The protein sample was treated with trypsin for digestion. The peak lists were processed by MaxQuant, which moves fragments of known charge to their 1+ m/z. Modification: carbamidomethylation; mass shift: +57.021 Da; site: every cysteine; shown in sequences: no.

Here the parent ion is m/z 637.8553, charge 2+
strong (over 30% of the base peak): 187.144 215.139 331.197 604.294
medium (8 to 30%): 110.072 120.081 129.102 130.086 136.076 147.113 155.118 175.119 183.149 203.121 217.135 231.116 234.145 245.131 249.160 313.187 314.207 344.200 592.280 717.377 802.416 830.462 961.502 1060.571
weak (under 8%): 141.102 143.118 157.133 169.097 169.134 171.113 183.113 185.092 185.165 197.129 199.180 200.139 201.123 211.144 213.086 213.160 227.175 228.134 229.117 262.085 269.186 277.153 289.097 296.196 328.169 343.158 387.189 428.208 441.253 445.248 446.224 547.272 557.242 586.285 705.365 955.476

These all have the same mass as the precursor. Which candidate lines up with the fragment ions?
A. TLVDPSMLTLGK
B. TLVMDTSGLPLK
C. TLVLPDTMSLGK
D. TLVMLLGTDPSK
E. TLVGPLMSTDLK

D
Matched b and y ion counts: 5 for A, 7 for B, 5 for C, 13 for D and 5 for E.

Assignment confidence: 0.99
Fragment annotation:
147.113 → y1
234.145 → y2
331.197 → y3
446.224 → y4
547.272 → y5
604.294 → y6
717.377 → y7
830.462 → y8
961.502 → y9
1060.571 → y10
215.139 → b2
314.207 → b3
445.248 → b4
129.102 → y1-H2O
130.086 → y1-NH3
313.187 → y3-H2O
586.285 → y6-H2O
197.129 → b2-H2O
296.196 → b3-H2O
187.144 → a2
143.118 → LG-CO internal
171.113 → LG internal
185.092 → PS internal
185.165 → LV-CO internal
199.180 → LL-CO internal
203.121 → VM-CO internal
213.086 → DP internal
213.160 → LV internal
217.135 → ML-CO internal
227.175 → LL internal
231.116 → VM internal
245.131 → ML internal
344.200 → LVM internal
387.189 → LGTD internal